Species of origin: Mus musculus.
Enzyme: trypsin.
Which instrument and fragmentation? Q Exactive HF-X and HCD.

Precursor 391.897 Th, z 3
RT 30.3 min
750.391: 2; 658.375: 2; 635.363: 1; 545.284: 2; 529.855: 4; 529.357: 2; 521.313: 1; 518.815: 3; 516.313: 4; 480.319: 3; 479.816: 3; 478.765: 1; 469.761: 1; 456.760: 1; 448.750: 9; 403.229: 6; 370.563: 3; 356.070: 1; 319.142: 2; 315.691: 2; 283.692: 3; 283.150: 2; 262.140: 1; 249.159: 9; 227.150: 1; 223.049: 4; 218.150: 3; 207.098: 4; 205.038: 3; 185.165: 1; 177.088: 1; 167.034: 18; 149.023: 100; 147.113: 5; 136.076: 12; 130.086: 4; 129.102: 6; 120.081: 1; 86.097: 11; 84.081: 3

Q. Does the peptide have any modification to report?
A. Yep: oxidation on M1.

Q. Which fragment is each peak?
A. y_1 (147.113); y_2 (218.150); y_4 (403.229); y_5 (516.313); b_4 (545.284); b_5 (658.375); b_8²⁺ (478.765); y_1-H2O (129.102); y_1-NH3 (130.086); b_8-H2O²⁺ (469.761); prec-CH4SO³⁺ (370.563); Imm-K-NH3 (84.081); Imm-L/I (86.097)

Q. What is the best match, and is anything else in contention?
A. M[Oxidation]LRQILGQAK
Probability correct: 0.99
Other candidates: none

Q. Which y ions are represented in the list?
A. y1, y2, y4 and y5.